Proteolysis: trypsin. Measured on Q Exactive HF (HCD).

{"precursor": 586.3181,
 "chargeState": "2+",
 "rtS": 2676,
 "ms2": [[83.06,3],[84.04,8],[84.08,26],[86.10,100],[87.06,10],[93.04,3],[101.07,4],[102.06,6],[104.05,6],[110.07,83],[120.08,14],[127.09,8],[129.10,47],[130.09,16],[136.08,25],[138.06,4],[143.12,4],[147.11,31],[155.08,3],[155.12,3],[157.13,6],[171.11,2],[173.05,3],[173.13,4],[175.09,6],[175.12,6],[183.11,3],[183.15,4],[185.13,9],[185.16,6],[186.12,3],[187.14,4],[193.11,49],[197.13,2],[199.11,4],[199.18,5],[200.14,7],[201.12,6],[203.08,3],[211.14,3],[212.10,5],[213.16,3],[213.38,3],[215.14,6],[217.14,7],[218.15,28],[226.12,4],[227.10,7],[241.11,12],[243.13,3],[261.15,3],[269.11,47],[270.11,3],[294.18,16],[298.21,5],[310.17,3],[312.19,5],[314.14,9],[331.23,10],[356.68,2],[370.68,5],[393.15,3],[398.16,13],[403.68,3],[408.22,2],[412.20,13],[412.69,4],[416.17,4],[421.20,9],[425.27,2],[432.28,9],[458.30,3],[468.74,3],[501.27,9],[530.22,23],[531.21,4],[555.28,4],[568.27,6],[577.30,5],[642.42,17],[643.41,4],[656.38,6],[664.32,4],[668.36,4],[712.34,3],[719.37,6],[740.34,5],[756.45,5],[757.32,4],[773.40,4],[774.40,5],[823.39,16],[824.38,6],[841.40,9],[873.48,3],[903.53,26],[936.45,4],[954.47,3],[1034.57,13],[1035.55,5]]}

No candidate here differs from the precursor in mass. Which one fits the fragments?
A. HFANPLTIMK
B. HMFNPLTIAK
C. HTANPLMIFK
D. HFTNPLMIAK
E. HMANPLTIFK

Best fit: B
Matched ions (b and y): 2 for A, 17 for B, 3 for C, 7 for D and 6 for E.

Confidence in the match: 0.99
Peak labels: 147.11 y1 | 218.15 y2 | 331.23 y3 | 432.28 y4 | 642.42 y6 | 756.45 y7 | 903.53 y8 | 1034.57 y9 | 269.11 b2 | 416.17 b3 | 530.22 b4 | 314.14 b5++ | 740.34 b6 | 370.68 b6++ | 841.40 b7 | 421.20 b7++ | 954.47 b8 | 129.10 y1-H2O | 130.09 y1-NH3 | 200.14 y2-H2O | 201.12 y2-NH3 | 398.16 b3-H2O | 823.39 b7-H2O | 824.38 b7-NH3 | 412.20 b7-H2O++ | 412.69 b7-NH3++ | 468.74 b8-H2O++ | 241.11 a2 | 157.13 int. IA-CO | 183.15 int. PL-CO | 185.13 int. IA | 187.14 int. LT-CO | 197.13 int. LT-H2O | 211.14 int. PL | 212.10 int. NP | 215.14 int. LT | 425.27 int. PLTI | 84.08 imm. K-NH3 | 86.10 imm. L/I | 87.06 imm. N | 104.05 imm. M | 110.07 imm. H | 120.08 imm. F